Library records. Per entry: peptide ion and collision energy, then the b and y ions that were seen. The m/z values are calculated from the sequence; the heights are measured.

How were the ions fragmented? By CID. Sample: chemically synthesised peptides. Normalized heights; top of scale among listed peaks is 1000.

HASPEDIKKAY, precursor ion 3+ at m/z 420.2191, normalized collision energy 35
1006.532[1](b9) 963.515[2](y8) 878.437[10](b8) 866.462[3](y7) 750.342[16](b7) 737.419[29](y6)
637.258[309](b6) 622.392[22](y5) 561.295[91](y10++) 539.288[79](b10++) 525.777[171](y9++) 522.231[75](b5)
509.308[178](y4) 503.769[47](b9++) 482.261[69](y8++) 439.722[3](b8++) 433.735[4](y7++) 393.188[19](b4)
381.213[64](y3) 369.213[176](y6++) 319.132[8](b6++) 311.700[1000](y5++) 296.135[64](b3) 261.619[11](b5++)
255.158[9](y4++) 253.118[16](y2) 209.103[85](b2) 197.098[6](b4++) 191.110[1](y3++) 182.081[51](y1)

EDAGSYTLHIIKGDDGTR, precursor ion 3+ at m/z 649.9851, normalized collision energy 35
1632.834[1](y15) 1328.684[1](b12) 1325.717[1](y12) 1224.670[4](y11) 1200.589[21](b11) 1111.585[12](y10)
1087.505[17](b10) 974.527[33](y9) 974.421[33](b9) 909.953[62](y17++) 887.418[62](b17++) 861.442[101](y8)
852.439[569](y16++) 837.362[48](b8) 816.921[655](y15++) 808.384[139](b15++) 788.410[424](y14++) 750.870[85](b14++)
748.358[141](y7) 744.894[1000](y13++) 724.278[24](b7) 693.357[31](b13++) 663.362[584](y12++) 623.231[139](b6)
620.263[311](y6) 612.838[338](y11++) 600.798[58](b11++) 563.242[133](y5) 556.296[380](y10++) 544.256[23](b10++)
487.767[211](y9++) 487.714[211](b9++) 460.167[34](b5) 448.215[154](y4) 431.225[97](y8++) 374.683[130](y7++)
373.135[33](b4) 333.188[200](y3) 316.114[21](b3) 282.125[5](y5++) 276.167[15](y2) 245.077[37](b2)

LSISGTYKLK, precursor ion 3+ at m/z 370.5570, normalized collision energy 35
850.467[5](b8) 796.456[38](y7) 722.372[1](b7) 709.424[27](y6) 652.403[5](y5) 559.309[2](b6)
551.355[18](y4) 498.790[884](y9++) 482.279[11](b9++) 458.261[1](b5) 455.274[1000](y8++) 425.737[8](b8++)
401.239[12](b4) 398.732[219](y7++) 388.292[16](y3) 355.216[52](y6++) 326.705[14](y5++) 314.207[9](b3)
276.181[7](y4++) 260.197[13](y2) 201.123[222](b2) 194.650[1](y3++) 147.113[19](y1)

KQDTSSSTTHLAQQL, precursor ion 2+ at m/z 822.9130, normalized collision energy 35
1516.724[23](y14) 1388.665[119](y13) 1385.666[239](b13) 1273.638[174](y12) 1257.607[249](b12) 1186.570[375](b11)
1172.591[76](y11) 1085.559[67](y10) 1073.486[223](b10) 998.527[79](y9) 936.427[134](b9) 911.495[57](y8)
835.379[26](b8) 810.447[92](y7) 758.866[215](y14++) 757.366[1000](b14++) 734.332[103](b7) 709.399[209](y6)
693.336[401](b13++) 647.299[36](b6) 637.323[59](y12++) 629.307[123](b12++) 593.789[45](b11++) 586.799[9](y11++)
572.340[41](y5) 560.267[28](b5) 543.283[15](y10++) 537.247[64](b10++) 473.235[20](b4) 459.256[62](y4)
456.251[17](y8++) 418.193[2](b8++) 405.727[2](y7++) 388.219[38](y3) 372.188[66](b3) 260.160[41](y2)
257.161[12](b2)

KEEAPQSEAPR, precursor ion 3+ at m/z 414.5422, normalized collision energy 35
899.411[4](b8) 770.368[26](b7) 687.342[22](y6) 683.336[216](b6) 559.283[940](y5) 557.262[63](y10++)
555.277[89](b5) 534.254[106](b10++) 492.741[36](y9++) 485.727[166](b9++) 472.251[518](y4) 458.225[470](b4)
450.209[285](b8++) 428.220[81](y8++) 392.701[416](y7++) 387.187[242](b3) 385.688[502](b7++) 344.175[121](y6++)
343.209[550](y3) 342.172[1000](b6++) 280.145[271](y5++) 278.142[82](b5++) 272.172[259](y2) 258.145[50](b2)
236.629[26](y4++) 194.097[2](b3++) 175.119[157](y1) 172.108[17](y3++) 136.589[23](y2++)

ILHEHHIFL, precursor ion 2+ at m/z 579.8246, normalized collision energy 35
1045.558[5](y8) 1027.547[5](b8) 932.474[69](y7) 880.479[386](b7) 795.415[45](y6) 767.395[189](b6)
666.372[60](y5) 630.336[58](b5) 529.313[57](y4) 523.283[179](y8++) 514.277[1000](b8++) 493.277[54](b4)
466.741[408](y7++) 440.743[468](b7++) 398.211[6](y6++) 392.254[23](y3) 384.201[154](b6++) 364.234[61](b3)
315.672[2](b5++) 279.170[261](y2) 265.160[1](y4++) 247.142[1](b4++) 227.175[12](b2)

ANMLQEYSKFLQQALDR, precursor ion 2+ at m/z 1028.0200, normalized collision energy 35
1880.921[221](b16) 1869.953[5](y15) 1765.894[28](b15) 1738.912[27](y14) 1652.810[31](b14) 1625.828[263](y13)
1581.773[41](b13) 1497.770[404](y12) 1453.714[81](b12) 1368.727[573](y11) 1325.656[128](b11) 1212.572[194](b10)
1205.664[699](y10) 1118.632[359](y9) 1065.503[35](b9) 992.501[111](y16++) 990.537[1000](y8) 937.408[57](b8)
935.480[292](y15++) 883.451[41](b15++) 869.960[269](y14++) 850.376[310](b7) 843.468[512](y7) 826.909[33](b14++)
813.418[106](y13++) 791.390[12](b13++) 749.388[56](y12++) 730.384[268](y6) 727.361[12](b12++) 687.313[74](b6)
684.867[21](y11++) 663.332[8](b11++) 603.336[33](y10++) 602.326[154](y5) 558.270[41](b5) 533.255[3](b9++)
474.267[111](y4) 430.212[37](b4) 403.230[59](y3) 317.128[52](b3) 290.146[4](y2)

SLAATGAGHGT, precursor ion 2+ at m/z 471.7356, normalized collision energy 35
855.432[3](y10) 823.406[108](b10) 766.384[52](b9) 742.348[967](y9) 671.311[377](y8) 629.325[92](b8)
600.274[474](y7) 572.304[112](b7) 501.267[69](b6) 499.226[487](y6) 444.245[1000](b5) 442.204[192](y5)
428.220[236](y10++) 412.206[804](b10++) 371.167[294](y4) 343.198[288](b4) 336.159[22](y8++) 314.146[98](y3)
272.160[267](b3) 250.117[11](y6++) 201.123[438](b2) 177.087[23](y2)

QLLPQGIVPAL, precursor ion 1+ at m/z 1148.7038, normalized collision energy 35
1017.609[165](b10) 907.561[44](y9) 849.519[1000](b8) 794.477[534](y8) 750.451[208](b7) 637.367[27](b6)
580.345[32](b5) 512.344[4](y5) 452.287[11](b4) 399.260[31](y4) 355.234[7](b3)

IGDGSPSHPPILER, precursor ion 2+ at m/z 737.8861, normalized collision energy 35
1361.681[2](y13) 1304.659[1](y12) 1300.653[48](b13) 1189.632[5](y11) 1171.611[18](b12) 1132.611[7](y10)
1058.526[33](b11) 1045.579[264](y9) 948.526[41](y8) 945.442[4](b10) 861.494[101](y7) 848.390[21](b9)
751.337[278](b8) 724.435[1000](y6) 681.344[72](y13++) 652.833[74](y12++) 650.830[3](b13++) 627.382[81](y5)
614.278[10](b7) 595.320[219](y11++) 586.309[174](b12++) 566.809[38](y10++) 530.330[8](y4) 527.246[6](b6)
523.293[181](y9++) 474.767[4](y8++) 473.225[2](b10++) 431.251[39](y7++) 430.193[19](b5) 417.246[41](y3)
376.172[1](b8++) 343.161[3](b4) 304.162[22](y2) 286.140[7](b3)

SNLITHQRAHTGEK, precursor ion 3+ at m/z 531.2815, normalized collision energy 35
1164.587[1](y10) 1021.554[2](b9) 950.517[3](b8) 926.480[4](y8) 798.422[8](y7) 794.416[11](b7)
752.903[27](y13++) 723.366[297](b13++) 695.881[641](y12++) 666.357[43](b6) 658.845[61](b12++) 642.321[18](y6)
639.339[1000](y11++) 630.334[133](b11++) 582.797[836](y10++) 579.810[33](b10++) 571.283[26](y5) 532.273[5](y9++)
511.281[70](b9++) 463.744[98](y8++) 434.225[30](y4) 428.250[41](b4) 399.714[25](y7++) 397.711[4](b7++)
333.177[11](y3) 315.166[194](b3) 286.145[8](y5++) 276.155[8](y2) 217.616[5](y4++) 202.082[211](b2)
167.092[17](y3++)

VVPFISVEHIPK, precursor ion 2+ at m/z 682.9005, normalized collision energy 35
1265.725[1](y11) 1218.688[5](b11) 1166.657[51](y10) 1121.635[42](b10) 1069.604[9](y9) 1008.551[19](b9)
922.536[81](y8) 871.492[8](b8) 809.452[53](y7) 742.450[4](b7) 722.420[14](y6) 643.381[11](b6)
633.366[25](y11++) 623.351[27](y5) 609.848[11](b11++) 583.832[1000](y10++) 561.321[19](b10++) 556.349[14](b5)
535.306[11](y9++) 504.779[7](b9++) 494.309[92](y4) 461.771[7](y8++) 443.265[7](b4) 405.229[5](y7++)
357.250[13](y3) 296.197[3](b3) 244.166[26](y2) 199.144[4](b2)

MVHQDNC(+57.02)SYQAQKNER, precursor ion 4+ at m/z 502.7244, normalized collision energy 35
1036.517[2](y8) 972.366[7](b8) 889.387[3](y14++) 885.334[12](b7) 873.454[2](y7) 852.865[4](b14++)
795.843[3](b13++) 756.828[12](y12++) 745.395[11](y6) 731.796[6](b12++) 725.304[61](b6) 699.315[43](y11++)
674.358[274](y5) 667.766[12](b11++) 642.294[381](y10++) 632.248[25](b10++) 626.283[250](y15+++) 611.261[53](b5)
593.261[207](y14+++) 568.218[39](b9++) 562.278[1000](y9++) 547.574[37](y13+++) 546.299[33](y4) 518.762[466](y8++)
496.234[344](b4) 486.687[194](b8++) 466.546[236](y11+++) 443.171[147](b7++) 437.230[101](y7++) 428.531[210](y10+++)
418.204[51](y3) 375.188[48](y9+++) 373.201[35](y6++) 368.175[26](b3) 363.155[150](b6++) 346.177[48](y8+++)
306.134[20](b5++) 304.162[2](y2) 291.823[7](y7+++) 273.653[14](y4++) 249.137[7](y6+++) 248.620[5](b4++)
231.116[17](b2) 209.606[1](y3++) 175.119[20](y1)